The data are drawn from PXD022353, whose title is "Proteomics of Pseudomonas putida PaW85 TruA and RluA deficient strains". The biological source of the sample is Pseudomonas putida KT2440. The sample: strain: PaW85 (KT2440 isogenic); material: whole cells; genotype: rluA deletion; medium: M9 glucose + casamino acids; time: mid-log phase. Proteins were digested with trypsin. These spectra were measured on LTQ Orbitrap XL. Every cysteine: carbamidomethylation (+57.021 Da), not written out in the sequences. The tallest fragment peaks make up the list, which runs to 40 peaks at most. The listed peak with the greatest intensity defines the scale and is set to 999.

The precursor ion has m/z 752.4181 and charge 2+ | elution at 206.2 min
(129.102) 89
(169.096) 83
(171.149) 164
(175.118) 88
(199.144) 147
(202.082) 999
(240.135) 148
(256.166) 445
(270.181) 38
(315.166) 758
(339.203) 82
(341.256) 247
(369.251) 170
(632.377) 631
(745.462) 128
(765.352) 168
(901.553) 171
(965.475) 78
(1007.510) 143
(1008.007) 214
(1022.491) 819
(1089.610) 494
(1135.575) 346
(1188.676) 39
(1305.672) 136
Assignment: VVGLIGSLAESMTAR
How sure: probable
Calculated mass: 1502.8127 Da
Cleavages seen: 7 of 14
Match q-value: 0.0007
Order taken from the database: S7-L8, A9-A14
Ion assignments: 175.118 is y1 +R, 765.352 is y7, 965.475 is y9 +SL, 1022.491 is y10 +G, 1135.575 is y11 +I, 1305.672 is y13 +GL, 199.144 is b2 +VV, 256.166 is b3 +G, 369.251 is b4 +L, 171.149 is a2, 341.256 is a4, 270.181 is int VGL